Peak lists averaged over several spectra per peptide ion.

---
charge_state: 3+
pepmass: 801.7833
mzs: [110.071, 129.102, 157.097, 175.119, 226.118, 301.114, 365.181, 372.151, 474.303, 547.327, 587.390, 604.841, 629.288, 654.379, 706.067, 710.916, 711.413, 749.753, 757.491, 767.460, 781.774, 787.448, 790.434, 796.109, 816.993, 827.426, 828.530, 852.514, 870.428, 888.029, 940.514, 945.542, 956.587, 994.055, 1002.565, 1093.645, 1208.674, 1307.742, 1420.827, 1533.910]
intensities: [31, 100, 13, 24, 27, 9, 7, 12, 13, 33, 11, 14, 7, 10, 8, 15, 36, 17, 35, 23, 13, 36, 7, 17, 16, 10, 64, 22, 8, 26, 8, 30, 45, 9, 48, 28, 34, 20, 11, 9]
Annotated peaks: 175.119 -> y1 +R | 474.303 -> y4 +SLV | 587.390 -> y5 +L | 757.491 -> y7 +GL | 828.530 -> y8 +A | 956.587 -> y9 +Q | 1093.645 -> y10 +H | 547.327 -> y10++ | 1208.674 -> y11 +D | 604.841 -> y11++ | 1307.742 -> y12 +V | 654.379 -> y12++ | 1420.827 -> y13 +L | 710.916 -> y13++ | 1533.910 -> y14 +L | 767.460 -> y14++ | 816.993 -> y15++ +V | 852.514 -> y16++ +A | 888.029 -> y17++ +A | 945.542 -> y18++ +D | 1002.565 -> y19++ +N | 711.413 -> y20+++ +K | 749.753 -> y21+++ +D | 157.097 -> b1 +[Carbamyl]-L | 629.288 -> b5 | 870.428 -> b8 +AAV | 994.055 -> y19-NH3++ | 129.102 -> a1 | 796.109 -> precursor-NH3+++ | 301.114 -> internal NDA | 372.151 -> internal NDAA | 110.071 -> imm H
Sequences that fit: {"[Carbamyl]-LDKNDAAVLLVDHQAGLLSLVR": 0.60, "LDK[Carbamyl]NDAAVLLVDHQAGLLSLVR": 0.35}
Protein match: Probable hydrolase YcaC (ycaC, P21367)
Position in protein: 8-29

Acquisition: Biological source: Escherichia coli. Fragmentation type: HCD.